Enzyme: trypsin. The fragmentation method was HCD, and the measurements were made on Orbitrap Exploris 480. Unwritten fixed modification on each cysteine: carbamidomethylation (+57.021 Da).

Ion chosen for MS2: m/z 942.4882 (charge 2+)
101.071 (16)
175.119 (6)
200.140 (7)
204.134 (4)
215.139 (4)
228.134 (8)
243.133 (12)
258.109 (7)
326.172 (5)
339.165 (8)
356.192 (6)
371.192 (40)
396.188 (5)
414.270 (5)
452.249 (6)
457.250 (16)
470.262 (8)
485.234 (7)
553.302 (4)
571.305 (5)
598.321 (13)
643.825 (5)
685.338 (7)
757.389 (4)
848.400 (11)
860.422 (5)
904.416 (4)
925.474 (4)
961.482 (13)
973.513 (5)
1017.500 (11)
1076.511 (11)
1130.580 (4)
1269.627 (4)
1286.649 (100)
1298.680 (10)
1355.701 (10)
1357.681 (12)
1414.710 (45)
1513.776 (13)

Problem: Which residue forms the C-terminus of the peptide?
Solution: It is arginine (R).

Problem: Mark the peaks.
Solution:
175.12,y1
457.25,y4
685.34,y6
848.40,y7
961.48,y8
1076.51,y9
1286.65,y11
643.83,y11 2+
1357.68,y12
1414.71,y13
1513.78,y14
757.39,y14 2+
243.13,b2
371.19,b3
470.26,b4
598.32,b6
1269.63,y11-NH3
452.25,b4-H2O
215.14,a2
200.14,QV-CO internal
228.13,QV internal
258.11,EQ internal
326.17,PLD internal
356.19,QVGA internal
101.07,imm. Q

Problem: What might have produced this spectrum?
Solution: IEQVGAPLDLYNNPANR [99%]
Probably mixed in: VDTNTGPAILM[Oxidation]DNNPLGK, 2+, precursor 943.48. Ions: y2 204.13, y4 414.27, y8 904.42, y9 1017.50, y10 1130.58, y12 1298.68, y13 1355.70